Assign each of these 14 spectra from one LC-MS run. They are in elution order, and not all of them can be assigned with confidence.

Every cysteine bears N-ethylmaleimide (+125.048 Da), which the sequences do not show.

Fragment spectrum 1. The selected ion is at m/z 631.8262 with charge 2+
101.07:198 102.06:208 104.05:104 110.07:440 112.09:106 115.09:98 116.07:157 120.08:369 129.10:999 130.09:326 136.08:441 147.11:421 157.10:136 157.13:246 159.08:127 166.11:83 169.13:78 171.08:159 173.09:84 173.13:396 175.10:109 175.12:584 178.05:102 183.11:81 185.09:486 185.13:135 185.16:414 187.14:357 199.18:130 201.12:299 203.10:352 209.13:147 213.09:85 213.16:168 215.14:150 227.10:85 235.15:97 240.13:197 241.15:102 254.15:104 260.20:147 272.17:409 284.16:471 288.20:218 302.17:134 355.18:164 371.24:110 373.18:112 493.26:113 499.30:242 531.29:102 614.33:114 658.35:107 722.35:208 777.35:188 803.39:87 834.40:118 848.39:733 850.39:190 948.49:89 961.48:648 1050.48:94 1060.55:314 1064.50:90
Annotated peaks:
- y1 +R, 175.12
- y2 +P, 272.17
- y3 +V, 371.24
- y4 +Q, 499.30
- y6 +M[Dioxidation]D, 777.35
- y7 +A, 848.39
- y8 +L, 961.48
- y9 +V, 1060.55
- b2 +TT, 203.10
- b3 +V, 302.17
- b2-H2O, 185.09
- b3-H2O, 284.16
- Imm-Q, 101.07
- Imm-M, 104.05
- Imm-R-NH3, 112.09
Possible identities:
- TTVLAM[Dioxidation]DQVPR [high, 90%]
Mods: dioxidation on M6; Backbone bonds with an ion: 8 of 10; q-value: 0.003; Protein's organism: Rattus norvegicus

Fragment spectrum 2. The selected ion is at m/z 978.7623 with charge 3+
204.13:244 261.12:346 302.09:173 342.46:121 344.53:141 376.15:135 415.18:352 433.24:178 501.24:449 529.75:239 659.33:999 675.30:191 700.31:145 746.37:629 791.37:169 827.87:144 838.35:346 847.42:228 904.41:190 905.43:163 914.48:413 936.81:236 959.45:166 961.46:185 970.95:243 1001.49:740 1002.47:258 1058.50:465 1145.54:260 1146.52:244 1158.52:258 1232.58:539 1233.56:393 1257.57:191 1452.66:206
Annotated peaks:
- y2 +GK, 204.13
- y4 +TQ, 433.24
- y6 +PE, 659.33
- y7 +S, 746.37
- y8 +T, 847.42
- y10 +PG, 1001.49
- y10²⁺, 501.24
- y11 +G, 1058.50
- y11²⁺, 529.75
- y12 +S, 1145.54
- y13 +S, 1232.58
- y15 +GY, 1452.66
- b4, 415.18
- b6 +PY, 675.30
- b7 +Y, 838.35
- int(PY), 261.12
- int(GED), 302.09
- int(DPY), 376.15
Possible identities:
- LGEDPYYTENGGGQGYSSGPGTSPETQGK as its M+1 isotope [moderate, 65%]
- LGEDPYYTEN[Deamidated]GGGQGYSSGPGTSPETQGK [very low, 25%]
Protein's organism: Rattus norvegicus

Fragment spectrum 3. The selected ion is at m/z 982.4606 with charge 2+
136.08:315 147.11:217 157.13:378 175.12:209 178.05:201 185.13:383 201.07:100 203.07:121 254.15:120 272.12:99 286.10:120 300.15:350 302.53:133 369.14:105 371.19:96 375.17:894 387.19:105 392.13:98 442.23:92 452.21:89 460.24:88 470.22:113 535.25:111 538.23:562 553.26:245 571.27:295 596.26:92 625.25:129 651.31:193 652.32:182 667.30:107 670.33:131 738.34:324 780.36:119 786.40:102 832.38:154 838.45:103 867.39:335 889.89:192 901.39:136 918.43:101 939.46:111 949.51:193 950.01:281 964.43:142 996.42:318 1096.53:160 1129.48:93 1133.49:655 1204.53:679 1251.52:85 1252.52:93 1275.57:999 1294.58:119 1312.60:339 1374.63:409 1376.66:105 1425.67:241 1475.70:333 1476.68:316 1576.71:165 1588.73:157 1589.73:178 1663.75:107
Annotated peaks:
- y1 +K, 147.11
- y2 +C, 375.17
- y3 +Y, 538.23
- y4 +I, 651.31
- y5 +E, 780.36
- y6 +S, 867.39
- y7 +E, 996.42
- y8 +H, 1133.49
- y9 +A, 1204.53
- y10 +A, 1275.57
- y11 +V, 1374.63
- y12 +T, 1475.70
- y12²⁺, 738.34
- y13 +T, 1576.71
- y14 +S, 1663.75
- y14²⁺, 832.38
- y15²⁺ +D, 889.89
- b2 +AL, 185.13
- b3 +D, 300.15
- b4 +S, 387.19
- b11, 1096.53
- b13 +SE, 1312.60
- b14 +I, 1425.67
- b15 +Y, 1588.73
- b5-H2O, 470.22
- b6-H2O, 571.27
- b7-H2O, 670.33
- b13-H2O, 1294.58
- a2, 157.13
- int(DS), 203.07
- int(YC), 392.13
- Imm-Y, 136.08
- b15+i, 1589.73
Possible identities:
- ALDSTTVAAHESEIYCK as its M+1 isotope [very high, 99%]
Mods: only the fixed ones; Backbone bonds with an ion: 15 of 16; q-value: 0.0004; Protein's organism: Rattus norvegicus

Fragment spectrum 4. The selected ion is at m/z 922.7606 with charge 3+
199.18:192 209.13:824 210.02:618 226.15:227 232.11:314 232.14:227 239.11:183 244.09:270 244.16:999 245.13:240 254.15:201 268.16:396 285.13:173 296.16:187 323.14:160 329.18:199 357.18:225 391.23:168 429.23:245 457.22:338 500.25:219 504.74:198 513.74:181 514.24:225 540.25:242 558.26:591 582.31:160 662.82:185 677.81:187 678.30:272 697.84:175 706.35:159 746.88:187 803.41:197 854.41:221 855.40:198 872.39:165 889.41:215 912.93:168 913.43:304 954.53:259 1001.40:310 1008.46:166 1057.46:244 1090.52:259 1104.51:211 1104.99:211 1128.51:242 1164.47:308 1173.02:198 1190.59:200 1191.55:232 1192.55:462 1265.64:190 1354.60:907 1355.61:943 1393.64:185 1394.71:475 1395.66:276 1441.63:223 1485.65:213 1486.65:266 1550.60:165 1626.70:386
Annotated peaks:
- y2 +PK, 244.16
- y3 +F, 391.23
- y8, 1057.46
- y9 +A, 1128.51
- y11 +PE, 1354.60
- y11²⁺, 677.81
- y12 +S, 1441.63
- y14 +GQ, 1626.70
- y19²⁺, 1104.51
- b4, 457.22
- b5 +T, 558.26
- b8 +PFS, 889.41
- b9²⁺ +H, 513.74
- b12²⁺ +LGQ, 662.82
- b13²⁺ +S, 706.35
- y2-H2O, 226.15
- b5-H2O, 540.25
- b9-H2O, 1008.46
- b9-H2O²⁺, 504.74
- b13-H2O, 1393.64
- b13-NH3²⁺, 697.84
- a4, 429.23
- int(PFSHL), 582.31
- b9²⁺+i, 514.24
- y11²⁺+i, 678.30
- y11+i, 1355.61
Possible identities:
- ATFHTPFSHLGQSPEACSSYTFPK as its M+1 isotope [high, 90%]
Mods: only the fixed ones; Backbone bonds with an ion: 11 of 23; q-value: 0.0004; Protein's organism: Rattus norvegicus

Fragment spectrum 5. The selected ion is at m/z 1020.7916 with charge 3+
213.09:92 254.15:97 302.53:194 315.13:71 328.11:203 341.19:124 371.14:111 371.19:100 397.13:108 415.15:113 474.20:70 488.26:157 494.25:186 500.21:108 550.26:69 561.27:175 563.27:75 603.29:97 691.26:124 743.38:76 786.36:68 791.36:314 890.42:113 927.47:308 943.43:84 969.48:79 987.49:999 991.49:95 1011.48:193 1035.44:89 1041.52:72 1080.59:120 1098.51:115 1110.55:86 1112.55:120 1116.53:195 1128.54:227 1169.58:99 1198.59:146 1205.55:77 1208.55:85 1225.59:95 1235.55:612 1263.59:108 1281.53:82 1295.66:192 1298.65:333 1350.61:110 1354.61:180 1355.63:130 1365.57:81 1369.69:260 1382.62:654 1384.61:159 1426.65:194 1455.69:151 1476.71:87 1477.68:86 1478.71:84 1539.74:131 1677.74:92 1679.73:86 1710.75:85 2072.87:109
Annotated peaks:
- y3 +HGK, 341.19
- y4 +F, 488.26
- y5 +D, 603.29
- y7 +ST, 791.36
- y8 +V, 890.42
- y9 +P, 987.49
- y9²⁺, 494.25
- y10 +E, 1116.53
- y11 +F, 1263.59
- y12 +S, 1350.61
- y15 +PDD, 1677.74
- b8, 943.43
- b10 +YE, 1235.55
- b11 +F, 1382.62
- b17, 2072.87
- y9-H2O, 969.48
- y10-H2O, 1098.51
- y10-NH3²⁺, 550.26
- b11-NH3, 1365.57
- int(PD), 213.09
- int(PDD), 328.11
- int(PDDS), 415.15
Possible identities:
- TVLDNERDYEFPDDSFEPVSTDFHGK as its M+1 isotope [high, 90%]
Mods: none; Backbone bonds with an ion: 12 of 25; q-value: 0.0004; Protein's organism: Rattus norvegicus

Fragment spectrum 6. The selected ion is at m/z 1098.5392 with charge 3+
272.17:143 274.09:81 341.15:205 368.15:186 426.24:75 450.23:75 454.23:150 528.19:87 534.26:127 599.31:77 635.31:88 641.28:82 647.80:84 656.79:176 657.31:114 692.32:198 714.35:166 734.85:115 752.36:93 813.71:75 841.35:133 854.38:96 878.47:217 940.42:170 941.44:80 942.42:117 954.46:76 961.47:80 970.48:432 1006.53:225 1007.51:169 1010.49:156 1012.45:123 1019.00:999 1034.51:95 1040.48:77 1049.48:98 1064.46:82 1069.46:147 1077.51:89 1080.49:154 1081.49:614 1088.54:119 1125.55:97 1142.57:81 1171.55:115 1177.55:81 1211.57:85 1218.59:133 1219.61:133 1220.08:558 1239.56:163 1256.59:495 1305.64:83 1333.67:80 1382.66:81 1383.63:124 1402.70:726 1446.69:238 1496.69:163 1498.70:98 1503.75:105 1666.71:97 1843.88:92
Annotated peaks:
- y4, 450.23
- y8, 878.47
- y9 +Q, 1006.53
- y11 +PD, 1218.59
- y12 +S, 1305.64
- y13 +P, 1402.70
- y14 +T, 1503.75
- y14²⁺, 752.36
- y18²⁺, 970.48
- y19²⁺ +P, 1019.00
- b5, 599.31
- b6 +D, 714.35
- b9 +PSN, 1012.45
- b10 +L, 1125.55
- b11 +M, 1256.59
- y18-H2O²⁺, 961.47
- y19-NH3²⁺, 1010.49
- b11-NH3, 1239.56
- b20-H2O²⁺, 1077.51
- int(PDQ), 341.15
- int(PPPNQ), 534.26
- int(PPPNQT), 635.31
Possible identities:
- NKENLDPSNLMPPPNQTPSPDQPFALSTSR as its M+1 isotope [high, 90%]
Mods: none; Backbone bonds with an ion: 13 of 29; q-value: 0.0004; Protein's organism: Rattus norvegicus

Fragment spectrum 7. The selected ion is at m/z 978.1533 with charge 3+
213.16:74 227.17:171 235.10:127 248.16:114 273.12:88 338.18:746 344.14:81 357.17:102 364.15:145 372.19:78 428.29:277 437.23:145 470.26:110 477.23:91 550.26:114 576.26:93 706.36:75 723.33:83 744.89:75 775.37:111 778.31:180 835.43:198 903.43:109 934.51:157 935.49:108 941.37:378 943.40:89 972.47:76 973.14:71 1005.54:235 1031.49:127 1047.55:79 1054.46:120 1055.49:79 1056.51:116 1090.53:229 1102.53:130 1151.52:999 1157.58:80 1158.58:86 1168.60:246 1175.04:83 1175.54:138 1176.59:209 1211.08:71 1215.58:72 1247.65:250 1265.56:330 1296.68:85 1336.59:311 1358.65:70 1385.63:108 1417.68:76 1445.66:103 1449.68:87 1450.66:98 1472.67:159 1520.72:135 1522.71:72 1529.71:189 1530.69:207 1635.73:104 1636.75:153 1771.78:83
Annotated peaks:
- y2 +YR, 338.18
- y4 +PD, 550.26
- y5 +C, 778.31
- y6 +Y, 941.37
- y7 +L, 1054.46
- y8 +P, 1151.52
- y8²⁺, 576.26
- y9 +N, 1265.56
- y10 +A, 1336.59
- y11 +L, 1449.68
- y12 +A, 1520.72
- y13 +N[Deamidated], 1635.73
- y19²⁺, 1175.04
- b2 +II, 227.17
- b4 +EN, 470.26
- b7 +LHD, 835.43
- b8 +V, 934.51
- b9 +A, 1005.54
- b10 +Y, 1168.60
- b11 +K, 1296.68
- b12²⁺ +N[Deamidated], 706.36
- int(AY), 235.10
- int(IEN), 357.17
- y19²⁺+i, 1175.54
Possible identities:
- IIENLHDVAYKN[Deamidated]ALANPLYCPDYR as its M+1 isotope [high, 90%]
Mods: deamidation on N12; Backbone bonds with an ion: 18 of 23; Protein's organism: Rattus norvegicus

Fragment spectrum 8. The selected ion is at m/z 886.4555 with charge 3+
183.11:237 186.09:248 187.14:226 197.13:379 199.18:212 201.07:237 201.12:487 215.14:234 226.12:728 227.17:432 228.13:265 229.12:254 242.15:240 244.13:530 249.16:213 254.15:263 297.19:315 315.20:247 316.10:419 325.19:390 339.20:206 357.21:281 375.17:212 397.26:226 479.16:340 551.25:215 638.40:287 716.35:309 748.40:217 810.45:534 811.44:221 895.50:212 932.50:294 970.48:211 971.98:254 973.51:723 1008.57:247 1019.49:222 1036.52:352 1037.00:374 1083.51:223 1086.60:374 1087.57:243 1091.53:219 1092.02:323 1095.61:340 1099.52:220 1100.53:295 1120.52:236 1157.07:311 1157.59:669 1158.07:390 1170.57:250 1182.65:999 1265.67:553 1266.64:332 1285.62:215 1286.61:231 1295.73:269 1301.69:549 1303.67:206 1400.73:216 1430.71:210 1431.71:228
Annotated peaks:
- y3 +HLK, 397.26
- y5 +LQ, 638.40
- y7 +GD, 810.45
- y8 +Y, 973.51
- y9 +L, 1086.60
- y11 +SQ, 1301.69
- y12 +V, 1400.73
- y16²⁺, 971.98
- y17²⁺ +E, 1036.52
- y18²⁺ +Q, 1100.53
- y19²⁺ +L, 1157.07
- b3 +VGS, 244.13
- y18-H2O²⁺, 1091.53
- y18-NH3²⁺, 1092.02
- b3-H2O, 226.12
- b4-H2O, 325.19
- int(KVS-H2O), 297.19
- int(KVS), 315.20
- int(EKV-H2O), 339.20
- int(EKV), 357.21
Possible identities:
- VGSVLQEGCEKVSQLYGDLQHLK as its M+2 isotope [very high, 99%]
Mods: only the fixed ones; Backbone bonds with an ion: 12 of 22; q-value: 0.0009; Protein's organism: Rattus norvegicus

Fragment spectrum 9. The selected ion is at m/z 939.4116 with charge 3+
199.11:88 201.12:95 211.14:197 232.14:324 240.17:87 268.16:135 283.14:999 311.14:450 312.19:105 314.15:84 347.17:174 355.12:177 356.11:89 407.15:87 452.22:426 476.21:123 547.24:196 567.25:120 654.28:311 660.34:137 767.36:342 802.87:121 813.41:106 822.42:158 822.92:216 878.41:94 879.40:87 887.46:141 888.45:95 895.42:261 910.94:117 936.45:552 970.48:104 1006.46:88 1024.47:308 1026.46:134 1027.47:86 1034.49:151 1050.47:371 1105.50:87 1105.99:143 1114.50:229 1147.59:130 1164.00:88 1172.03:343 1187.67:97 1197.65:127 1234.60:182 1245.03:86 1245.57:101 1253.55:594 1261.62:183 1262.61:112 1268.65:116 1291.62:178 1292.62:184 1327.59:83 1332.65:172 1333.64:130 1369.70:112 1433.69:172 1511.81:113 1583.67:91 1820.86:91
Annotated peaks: no assignments
Possible identities: none found

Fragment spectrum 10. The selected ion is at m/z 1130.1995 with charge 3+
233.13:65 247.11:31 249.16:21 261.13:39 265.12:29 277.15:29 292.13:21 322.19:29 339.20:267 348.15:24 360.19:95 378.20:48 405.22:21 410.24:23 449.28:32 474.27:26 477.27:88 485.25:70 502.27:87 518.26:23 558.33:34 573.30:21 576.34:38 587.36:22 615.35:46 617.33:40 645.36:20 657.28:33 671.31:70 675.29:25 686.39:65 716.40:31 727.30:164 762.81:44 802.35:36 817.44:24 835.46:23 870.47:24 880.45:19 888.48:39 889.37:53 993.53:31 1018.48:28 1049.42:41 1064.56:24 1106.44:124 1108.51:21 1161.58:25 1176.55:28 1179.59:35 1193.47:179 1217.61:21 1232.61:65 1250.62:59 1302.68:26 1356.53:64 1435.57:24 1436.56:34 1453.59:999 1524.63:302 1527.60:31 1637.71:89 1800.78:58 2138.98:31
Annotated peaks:
- y8, 880.45
- y9 +L, 993.53
- y10 +A, 1064.56
- y12 +TH, 1302.68
- y24²⁺, 1217.61
- y4-H2O, 518.26
Possible identities:
- METYCNSGSTDTSSVINAVTHALTAATPYTR as its M+1 isotope [low, 55%]
- something else [low, 45%]

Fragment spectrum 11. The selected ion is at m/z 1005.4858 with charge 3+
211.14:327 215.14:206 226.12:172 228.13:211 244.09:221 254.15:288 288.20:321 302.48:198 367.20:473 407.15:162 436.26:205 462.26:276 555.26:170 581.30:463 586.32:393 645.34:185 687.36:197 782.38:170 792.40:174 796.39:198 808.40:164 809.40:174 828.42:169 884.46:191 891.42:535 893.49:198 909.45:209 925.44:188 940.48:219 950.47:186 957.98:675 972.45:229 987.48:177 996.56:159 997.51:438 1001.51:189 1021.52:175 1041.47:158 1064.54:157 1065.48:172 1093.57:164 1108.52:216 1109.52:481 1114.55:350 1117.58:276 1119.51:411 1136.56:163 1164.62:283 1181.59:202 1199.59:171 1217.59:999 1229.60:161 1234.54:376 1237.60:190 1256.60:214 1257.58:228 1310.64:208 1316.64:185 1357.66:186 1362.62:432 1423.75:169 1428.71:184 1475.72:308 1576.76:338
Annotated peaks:
- y6, 586.32
- y7 +T, 687.36
- y9 +GM[Oxidation], 891.42
- y11 +IL, 1117.58
- b10, 1114.55
- b12 +NE, 1357.66
- b13 +A, 1428.71
- y10-NH3, 987.48
Possible identities:
- GVFHGIENFINEASYMSILGM[Oxidation]TPGLGDK as its M+1 isotope [moderate, 70%]
- GVFHGIENFIN[Deamidated]EASYMSILGM[Oxidation]TPGLGDK [very low, 5%]
- something else [very low, 25%]

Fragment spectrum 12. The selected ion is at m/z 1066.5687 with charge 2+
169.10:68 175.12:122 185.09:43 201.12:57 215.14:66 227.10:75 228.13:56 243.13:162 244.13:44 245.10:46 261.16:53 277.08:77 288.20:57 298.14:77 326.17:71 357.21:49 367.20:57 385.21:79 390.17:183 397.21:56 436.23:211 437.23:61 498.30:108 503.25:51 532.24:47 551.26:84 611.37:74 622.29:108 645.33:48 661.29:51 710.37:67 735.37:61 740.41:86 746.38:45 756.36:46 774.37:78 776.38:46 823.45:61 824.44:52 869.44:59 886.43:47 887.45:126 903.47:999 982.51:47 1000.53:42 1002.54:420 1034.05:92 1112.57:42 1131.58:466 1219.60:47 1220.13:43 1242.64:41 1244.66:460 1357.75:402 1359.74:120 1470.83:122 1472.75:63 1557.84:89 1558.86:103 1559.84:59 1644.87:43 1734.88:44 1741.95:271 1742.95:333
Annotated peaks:
- y1 +R, 175.12
- y3 +FN, 436.23
- y4 +D, 551.26
- y5 +A, 622.29
- y6 +L, 735.37
- y8 +PA, 903.47
- y9 +V, 1002.54
- y10 +E, 1131.58
- y11 +L, 1244.66
- y12 +L, 1357.75
- y13 +L, 1470.83
- y16 +PSS, 1741.95
- b2 +LE, 243.13
- b3 +M[Oxidation], 390.17
- b6 +PSS, 661.29
- b7 +L, 774.37
- b8 +L, 887.45
- b9 +L, 1000.53
- b3-CH4SO, 326.17
- b7-CH4SO, 710.37
- b7-H2O, 756.36
- b8-H2O, 869.44
- a2, 215.14
- a7, 746.38
- precursor-CH4SO²⁺, 1034.05
- int(PA), 169.10
- int(PS), 185.09
- int(SL), 201.12
- int(M[Oxidation]P), 245.10
- int(EM[Oxidation]), 277.08
- int(PSSL), 385.21
- int(EVPA), 397.21
- int(PSSLL), 498.30
- int(PSSLLL), 611.37
- y16+i, 1742.95
Possible identities:
- LEM[Oxidation]PSSLLLEVPALADFNR as its M+1 isotope [very high, 99%]
Mods: oxidation on M3; Backbone bonds with an ion: 13 of 18; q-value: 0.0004; Protein's organism: Rattus norvegicus

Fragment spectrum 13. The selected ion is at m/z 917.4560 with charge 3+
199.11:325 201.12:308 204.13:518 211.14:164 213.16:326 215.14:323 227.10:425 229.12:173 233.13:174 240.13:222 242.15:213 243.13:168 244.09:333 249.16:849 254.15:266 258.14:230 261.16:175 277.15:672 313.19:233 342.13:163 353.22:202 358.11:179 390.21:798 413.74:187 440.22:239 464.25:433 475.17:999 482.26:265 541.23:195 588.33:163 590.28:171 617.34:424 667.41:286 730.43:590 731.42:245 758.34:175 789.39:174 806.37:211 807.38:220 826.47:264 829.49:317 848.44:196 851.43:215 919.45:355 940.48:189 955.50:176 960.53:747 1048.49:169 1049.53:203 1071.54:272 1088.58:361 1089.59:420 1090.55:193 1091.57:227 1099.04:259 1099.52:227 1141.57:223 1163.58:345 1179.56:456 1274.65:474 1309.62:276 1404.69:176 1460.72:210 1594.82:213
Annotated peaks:
- y5, 588.33
- y8²⁺ +LFD, 482.26
- y14, 1594.82
- y17²⁺ +ADV, 940.48
- y20²⁺ +TSE, 1099.04
- b2 +LY, 277.15
- b3 +Y, 440.22
- y2-NH3, 258.14
- y14-NH3²⁺, 789.39
- y23-H2O²⁺, 1309.62
- a2, 249.16
Possible identities:
- LYYLTSEADVGTVMDKLFDELAQK as its M+1 isotope [moderate, 75%]
- something else [very low, 25%]

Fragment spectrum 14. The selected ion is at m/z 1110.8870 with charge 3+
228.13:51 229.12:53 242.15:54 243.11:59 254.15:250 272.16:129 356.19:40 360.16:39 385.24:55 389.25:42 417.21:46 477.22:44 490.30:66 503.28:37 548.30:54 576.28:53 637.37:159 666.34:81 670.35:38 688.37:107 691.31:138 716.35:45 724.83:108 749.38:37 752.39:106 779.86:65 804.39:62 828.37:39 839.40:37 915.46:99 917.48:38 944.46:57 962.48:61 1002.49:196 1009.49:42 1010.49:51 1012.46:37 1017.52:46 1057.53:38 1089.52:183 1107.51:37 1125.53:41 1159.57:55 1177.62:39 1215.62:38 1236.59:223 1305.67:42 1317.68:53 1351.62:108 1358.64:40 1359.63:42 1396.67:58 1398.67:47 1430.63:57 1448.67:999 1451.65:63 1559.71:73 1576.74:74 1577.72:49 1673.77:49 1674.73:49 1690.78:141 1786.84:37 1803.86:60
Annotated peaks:
- y3 +TIR, 389.25
- y4 +T, 490.30
- y5 +F, 637.37
- y6 +D, 752.39
- y7 +Y, 915.46
- y8 +S, 1002.49
- y9 +S, 1089.52
- y10 +F, 1236.59
- y11 +D, 1351.62
- y12 +P, 1448.67
- y12²⁺, 724.83
- y13 +Q, 1576.74
- y14 +N, 1690.78
- y15 +L, 1803.86
- b3 +GTL, 272.16
- b4 +L, 385.24
- y12-H2O, 1430.63
- y13-NH3, 1559.71
- y13-H2O²⁺, 779.86
- y14-NH3, 1673.77
- y15-NH3, 1786.84
- y18-NH3²⁺, 1057.53
- b3-H2O, 254.15
- b7-H2O, 688.37
- int(LN), 228.13
- int(DI), 229.12
- int(NQ), 243.11
- int(LNQ), 356.19
- int(PDF), 360.16
Possible identities:
- GTLLYGTPTM[Oxidation]FVDILNQPDFSSYDFTTIR as its M+2 isotope [high, 90%]
Mods: oxidation on M10; Backbone bonds with an ion: 15 of 28; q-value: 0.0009

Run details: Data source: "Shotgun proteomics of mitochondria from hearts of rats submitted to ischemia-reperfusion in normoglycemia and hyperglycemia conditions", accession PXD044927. The sample material stems from Rattus norvegicus. The sample: material: cardiac mitochondria; treatment: ex vivo ischemia-reperfusion; medium: hyperglycemic Krebs-Henseleit buffer. The proteins were cleaved with trypsin. Mass spectrometer: Q Exactive HF.